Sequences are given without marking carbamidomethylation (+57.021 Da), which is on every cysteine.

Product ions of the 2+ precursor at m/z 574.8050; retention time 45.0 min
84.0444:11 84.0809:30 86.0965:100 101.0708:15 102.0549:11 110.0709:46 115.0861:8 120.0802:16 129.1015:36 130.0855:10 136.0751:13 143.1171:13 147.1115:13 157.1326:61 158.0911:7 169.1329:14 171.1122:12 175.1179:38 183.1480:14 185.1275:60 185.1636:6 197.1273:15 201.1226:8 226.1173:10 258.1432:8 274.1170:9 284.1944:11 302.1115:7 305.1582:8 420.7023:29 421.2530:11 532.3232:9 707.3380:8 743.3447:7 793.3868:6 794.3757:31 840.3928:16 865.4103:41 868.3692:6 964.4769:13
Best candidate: ALVASGNDVFR
Confidence: almost certain, 99%
Modified residues: none | Formula: C50H81N15O16 | Precursor mass error: -2.7 ppm | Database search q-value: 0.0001 | Source protein: Methyltransferase type 11 domain-containing protein (NITMOv2_3521, A0A0K2GG41) | Position in protein: 217-227 | Taxon: Nitrospira moscoviensis | Observed mass: 1147.595 Da | Residues whose order the peaks leave open: A1-L2, G6-D8, V9-F10
Peak labels:
84.0444 11 ?
84.0809 30 ?
86.0965 100 immonium L/I
101.0708 15 ?
102.0549 11 ?
110.0709 46 ?
115.0861 8 ?
120.0802 16 immonium F
129.1015 36 ?
130.0855 10 ?
136.0751 13 ?
143.1171 13 internal VA-CO
147.1115 13 ?
157.1326 61 a2
158.0911 7 y1-NH3
169.1329 14 ?
171.1122 12 internal VA
175.1179 38 y1
183.1480 14 ?
185.1275 60 b2
185.1636 6 ?
197.1273 15 ?
201.1226 8 ?
226.1173 10 ?
258.1432 8 internal VAS
274.1170 9 ?
284.1944 11 b3
302.1115 7 ?
305.1582 8 y2-NH3
420.7023 29 ?
421.2530 11 y3
532.3232 9 ?
707.3380 8 y6
743.3447 7 ?
793.3868 6 ?
794.3757 31 y7
840.3928 16 ?
865.4103 41 y8
868.3692 6 ?
964.4769 13 y9

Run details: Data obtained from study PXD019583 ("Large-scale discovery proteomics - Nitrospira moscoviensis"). organism=Nitrospira moscoviensis. Recorded for this sample: run type: fraction series; strain: M-1; genome: NZ_CP011801.1; material: cells; medium: NOB mineral salts medium with nitrite; setting: membrane bioreactor, steady state; extract: soluble protein fraction, high pH reversed-phase fractionated; fraction: high pH fraction 4. The proteins underwent trypsin digestion. Mass spectrometer used: Q Exactive.